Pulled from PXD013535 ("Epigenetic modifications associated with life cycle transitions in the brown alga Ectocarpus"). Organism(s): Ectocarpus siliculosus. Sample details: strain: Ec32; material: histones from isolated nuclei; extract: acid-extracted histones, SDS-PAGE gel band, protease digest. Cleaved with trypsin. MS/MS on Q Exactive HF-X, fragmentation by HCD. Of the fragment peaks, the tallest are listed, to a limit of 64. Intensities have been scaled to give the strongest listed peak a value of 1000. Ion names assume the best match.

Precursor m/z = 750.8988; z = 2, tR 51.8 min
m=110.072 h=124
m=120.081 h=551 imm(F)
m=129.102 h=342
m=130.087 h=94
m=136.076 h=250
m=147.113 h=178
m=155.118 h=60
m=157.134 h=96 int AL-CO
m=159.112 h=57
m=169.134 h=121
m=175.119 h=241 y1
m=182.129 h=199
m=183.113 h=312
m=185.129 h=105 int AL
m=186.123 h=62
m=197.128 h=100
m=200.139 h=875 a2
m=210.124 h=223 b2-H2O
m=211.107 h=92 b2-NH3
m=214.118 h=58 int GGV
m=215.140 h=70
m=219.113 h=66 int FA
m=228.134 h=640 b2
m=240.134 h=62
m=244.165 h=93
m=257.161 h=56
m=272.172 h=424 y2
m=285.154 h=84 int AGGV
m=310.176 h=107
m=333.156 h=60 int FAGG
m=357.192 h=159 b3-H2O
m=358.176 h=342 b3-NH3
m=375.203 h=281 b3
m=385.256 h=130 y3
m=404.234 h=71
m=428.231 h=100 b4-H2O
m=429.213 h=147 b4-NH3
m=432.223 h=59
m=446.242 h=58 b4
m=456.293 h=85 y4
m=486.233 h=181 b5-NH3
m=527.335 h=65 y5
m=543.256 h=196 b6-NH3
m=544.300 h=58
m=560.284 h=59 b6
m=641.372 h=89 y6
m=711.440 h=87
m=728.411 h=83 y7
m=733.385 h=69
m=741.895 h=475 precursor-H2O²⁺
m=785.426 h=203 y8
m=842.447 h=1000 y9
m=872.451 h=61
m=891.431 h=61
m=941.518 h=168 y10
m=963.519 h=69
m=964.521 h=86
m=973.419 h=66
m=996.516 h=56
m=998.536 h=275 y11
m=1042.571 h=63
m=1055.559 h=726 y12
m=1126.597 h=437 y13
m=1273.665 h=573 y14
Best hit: QVFAGGVGGSNAALPR
Reliability: very strong
Next best: none close
Mods: none
Chemical formula: C65H105N21O20
Explained intensity: 75%
Bond coverage: 14 of 15
Protein's organism: Ectocarpus siliculosus
Precursor neutral mass: 1499.783 Da
Order not shown by the fragments: Q1-V2